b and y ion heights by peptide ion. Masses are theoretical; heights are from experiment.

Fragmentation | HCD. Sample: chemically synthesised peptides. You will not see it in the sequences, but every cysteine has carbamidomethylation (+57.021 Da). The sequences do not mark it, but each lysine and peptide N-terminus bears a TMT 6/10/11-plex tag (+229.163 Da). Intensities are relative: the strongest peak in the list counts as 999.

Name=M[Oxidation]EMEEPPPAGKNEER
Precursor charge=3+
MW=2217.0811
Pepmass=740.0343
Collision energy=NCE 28
1) 175.119:90 <y1>
2) 304.162:160 <y2>
3) 377.206:20 <b1>
4) 481.267:20 <y6^2>
5) 506.248:10 <b2>
6) 565.312:40 <y8^2>
7) 613.838:80 <y9^2>
8) 637.289:30 <b3>
9) 662.365:999 <y10^2>
10) 726.886:110 <y11^2>
11) 766.331:70 <b4>
12) 791.407:20 <y12^2>
13) 856.927:30 <y13^2>
14) 895.374:260 <b5>
15) 921.449:20 <y14^2>
16) 957.971:70 <b13^2>
17) 1022.492:50 <b14^2>
18) 1129.616:40 <y8>
19) 1226.669:20 <y9>

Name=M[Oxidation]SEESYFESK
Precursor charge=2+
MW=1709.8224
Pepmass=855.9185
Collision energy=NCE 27
1) 376.276:400 <y1>
2) 377.206:480 <b1>
3) 463.308:999 <y2>
4) 464.238:90 <b2>
5) 592.350:320 <y3>
6) 593.280:230 <b3>
7) 722.323:250 <b4>
8) 739.419:360 <y4>
9) 809.355:130 <b5>
10) 902.482:170 <y5>
11) 972.418:110 <b6>
12) 989.514:300 <y6>
13) 1118.557:160 <y7>
14) 1119.487:110 <b7>
15) 1334.631:170 <y9>

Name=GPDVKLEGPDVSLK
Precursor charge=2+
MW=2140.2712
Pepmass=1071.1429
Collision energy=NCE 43
1) 287.192:180 <b1>
2) 376.276:470 <y1>
3) 384.244:30 <b2>
4) 489.360:140 <y2>
5) 499.271:999 <b3>
6) 576.392:230 <y3>
7) 598.340:180 <b4>
8) 599.366:50 <b7^2>
9) 675.460:210 <y4>
10) 733.916:90 <b10^2>
11) 772.477:30 <y10^2>
12) 822.011:20 <y11^2>
13) 887.540:50 <y6>
14) 944.561:100 <y7>
15) 955.598:230 <b5>
16) 1068.682:60 <b6>
17) 1073.604:30 <y8>
18) 1186.688:20 <y9>
19) 1197.724:50 <b7>
20) 1254.746:20 <b8>
21) 1466.826:40 <b10>

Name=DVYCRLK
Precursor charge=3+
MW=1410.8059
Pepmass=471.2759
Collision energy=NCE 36
1) 245.184:30 <y2^2>
2) 323.234:70 <y3^2>
3) 345.197:579 <b1>
4) 376.276:999 <y1>
5) 403.249:60 <y4^2>
6) 444.266:779 <b2>
7) 462.234:340 <b5^2>
8) 484.781:100 <y5^2>
9) 489.360:769 <y2>
10) 518.776:40 <b6^2>
11) 534.315:719 <y6^2>
12) 607.329:599 <b3>
13) 767.360:110 <b4>
14) 805.492:10 <y4>
15) 968.555:10 <y5>

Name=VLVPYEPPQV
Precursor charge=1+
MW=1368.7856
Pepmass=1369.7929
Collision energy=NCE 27
1) 246.145:10 <y2>
2) 329.239:80 <b1>
3) 343.198:60 <y3>
4) 440.250:829 <y4>
5) 442.323:260 <b2>
6) 541.391:999 <b3>
7) 569.293:20 <y5>
8) 638.444:20 <b4>
9) 801.507:110 <b5>
10) 829.409:280 <y7>
11) 928.477:20 <y8>
12) 930.550:589 <b6>
13) 1027.603:40 <b7>
14) 1252.714:10 <b9>

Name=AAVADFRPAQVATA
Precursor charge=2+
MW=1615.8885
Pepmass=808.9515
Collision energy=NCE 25
1) 191.103:20 <y2>
2) 301.207:150 <b1>
3) 372.244:100 <b2>
4) 471.313:150 <b3>
5) 480.777:40 <b7^2>
6) 542.350:40 <b4>
7) 628.851:50 <b10^2>
8) 657.377:999 <b5>
9) 678.385:90 <b11^2>
10) 713.904:170 <b12^2>
11) 764.428:260 <b13^2>
12) 804.445:30 <b6>
13) 960.526:719 <y9>
14) 1075.553:30 <y10>
15) 1146.590:60 <y11>
16) 1245.659:40 <y12>
17) 1316.696:70 <y13>

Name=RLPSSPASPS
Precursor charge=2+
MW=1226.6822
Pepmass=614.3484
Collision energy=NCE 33
1) 203.103:999 <y2>
2) 290.135:210 <y3>
3) 385.740:70 <b5^2>
4) 386.271:50 <b1>
5) 434.266:50 <b6^2>
6) 458.225:90 <y5>
7) 469.785:260 <b7^2>
8) 513.301:869 <b8^2>
9) 561.827:90 <b9^2>
10) 683.440:20 <b4>
11) 729.341:20 <y8>
12) 770.472:90 <b5>
13) 938.562:150 <b7>
14) 1025.594:350 <b8>

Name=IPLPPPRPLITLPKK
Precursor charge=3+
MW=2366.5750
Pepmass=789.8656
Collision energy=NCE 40
1) 343.254:999 <b1>
2) 376.276:470 <y1>
3) 415.797:50 <y3^2>
4) 440.307:130 <b2>
5) 472.339:20 <y4^2>
6) 500.829:40 <b7^2>
7) 553.391:350 <b3>
8) 684.473:70 <y8^2>
9) 733.534:40 <y2>
10) 811.050:20 <y10^2>
11) 830.586:390 <y3>
12) 859.576:80 <y11^2>
13) 908.103:509 <y12^2>
14) 943.670:50 <y4>
15) 964.645:80 <y13^2>
16) 1013.171:849 <y14^2>
17) 1044.718:100 <y5>
18) 1157.802:30 <y6>
19) 1367.939:140 <y8>
20) 1621.093:20 <y10>
21) 1718.146:30 <y11>
22) 1815.198:20 <y12>

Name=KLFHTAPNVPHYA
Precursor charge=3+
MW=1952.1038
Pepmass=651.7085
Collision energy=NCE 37
1) 253.118:70 <y2>
2) 294.218:60 <b1^2>
3) 350.760:120 <b2^2>
4) 390.177:150 <y3>
5) 424.294:140 <b3^2>
6) 487.230:160 <y4>
7) 492.823:380 <b4^2>
8) 543.347:430 <b5^2>
9) 578.866:999 <b6^2>
10) 587.428:100 <b1>
11) 627.392:70 <b7^2>
12) 684.414:889 <b8^2>
13) 700.512:50 <b2>
14) 733.948:330 <b9^2>
15) 782.474:10 <b10^2>
16) 797.394:20 <y7>
17) 847.581:70 <b3>
18) 984.639:50 <b4>
19) 1085.687:30 <b5>
20) 1156.724:60 <b6>

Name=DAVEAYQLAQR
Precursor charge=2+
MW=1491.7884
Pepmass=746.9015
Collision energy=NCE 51
1) 175.119:460 <y1>
2) 303.178:70 <y2>
3) 345.197:859 <b1>
4) 374.215:50 <y3>
5) 416.234:719 <b2>
6) 487.299:250 <y4>
7) 515.303:509 <b3>
8) 615.357:20 <y5>
9) 644.345:999 <b4>
10) 715.382:430 <b5>
11) 778.421:10 <y6>
12) 849.458:20 <y7>
13) 878.446:40 <b6>
14) 978.500:20 <y8>
15) 1006.504:20 <b7>